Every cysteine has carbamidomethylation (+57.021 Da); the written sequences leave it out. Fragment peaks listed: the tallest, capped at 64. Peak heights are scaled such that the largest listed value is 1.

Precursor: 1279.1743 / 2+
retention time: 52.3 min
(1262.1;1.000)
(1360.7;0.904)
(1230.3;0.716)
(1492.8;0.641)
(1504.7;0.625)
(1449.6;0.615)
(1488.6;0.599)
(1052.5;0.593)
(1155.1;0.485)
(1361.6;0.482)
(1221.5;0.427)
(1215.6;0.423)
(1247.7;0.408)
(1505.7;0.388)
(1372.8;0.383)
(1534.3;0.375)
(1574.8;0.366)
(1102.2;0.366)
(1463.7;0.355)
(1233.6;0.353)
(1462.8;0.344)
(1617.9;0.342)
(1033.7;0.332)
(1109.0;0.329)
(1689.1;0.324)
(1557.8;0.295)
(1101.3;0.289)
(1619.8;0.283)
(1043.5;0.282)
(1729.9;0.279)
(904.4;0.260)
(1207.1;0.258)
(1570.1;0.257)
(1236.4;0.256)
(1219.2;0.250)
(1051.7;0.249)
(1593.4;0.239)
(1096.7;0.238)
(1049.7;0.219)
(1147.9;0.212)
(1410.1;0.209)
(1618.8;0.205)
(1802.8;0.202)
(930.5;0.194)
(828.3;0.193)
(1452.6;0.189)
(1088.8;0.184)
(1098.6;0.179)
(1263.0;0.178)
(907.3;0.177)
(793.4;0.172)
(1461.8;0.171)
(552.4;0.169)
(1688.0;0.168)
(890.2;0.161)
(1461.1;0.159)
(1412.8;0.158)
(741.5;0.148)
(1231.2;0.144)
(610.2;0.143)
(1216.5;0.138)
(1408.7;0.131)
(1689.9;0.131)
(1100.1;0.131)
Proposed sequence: EKVVPMADIITPNQFEAELLSGR [90%]
Modified residues: none; Calculated monoisotopic mass: 2556.3258 Da; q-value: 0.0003; Neutral mass: 2556.334 Da
Fragment matches:
(1262.1;1.000) <?>
(1360.7;0.904) <y12>
(1230.3;0.716) <?>
(1492.8;0.641) <?>
(1504.7;0.625) <?>
(1449.6;0.615) <?>
(1488.6;0.599) <?>
(1052.5;0.593) <?>
(1155.1;0.485) <?>
(1361.6;0.482) <y12 iso1>
(1221.5;0.427) <?>
(1215.6;0.423) <?>
(1247.7;0.408) <?>
(1505.7;0.388) <?>
(1372.8;0.383) <?>
(1534.3;0.375) <?>
(1574.8;0.366) <y14>
(1102.2;0.366) <?>
(1463.7;0.355) <?>
(1233.6;0.353) <?>
(1462.8;0.344) <?>
(1617.9;0.342) <?>
(1033.7;0.332) <?>
(1109.0;0.329) <?>
(1689.1;0.324) <?>
(1557.8;0.295) <y14-NH3>
(1101.3;0.289) <y20(2+)>
(1619.8;0.283) <?>
(1043.5;0.282) <?>
(1729.9;0.279) <?>
(904.4;0.260) <?>
(1207.1;0.258) <?>
(1570.1;0.257) <?>
(1236.4;0.256) <?>
(1219.2;0.250) <?>
(1051.7;0.249) <y19(2+)>
(1593.4;0.239) <?>
(1096.7;0.238) <b10>
(1049.7;0.219) <?>
(1147.9;0.212) <?>
(1410.1;0.209) <?>
(1618.8;0.205) <?>
(1802.8;0.202) <y16>
(930.5;0.194) <?>
(828.3;0.193) <?>
(1452.6;0.189) <?>
(1088.8;0.184) <?>
(1098.6;0.179) <?>
(1263.0;0.178) <?>
(907.3;0.177) <?>
(793.4;0.172) <?>
(1461.8;0.171) <y13>
(552.4;0.169) <?>
(1688.0;0.168) <y15>
(890.2;0.161) <?>
(1461.1;0.159) <?>
(1412.8;0.158) <?>
(741.5;0.148) <?>
(1231.2;0.144) <?>
(610.2;0.143) <?>
(1216.5;0.138) <?>
(1408.7;0.131) <b13>
(1689.9;0.131) <?>
(1100.1;0.131) <?>

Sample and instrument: The sample under study is from Rattus norvegicus. Conditions of this sample: strain: Brown Norway; material: retina. Protease for the digest: trypsin. Data acquired on LTQ Orbitrap Velos. Low-resolution MS/MS; allow 0.5 m/z on fragment masses.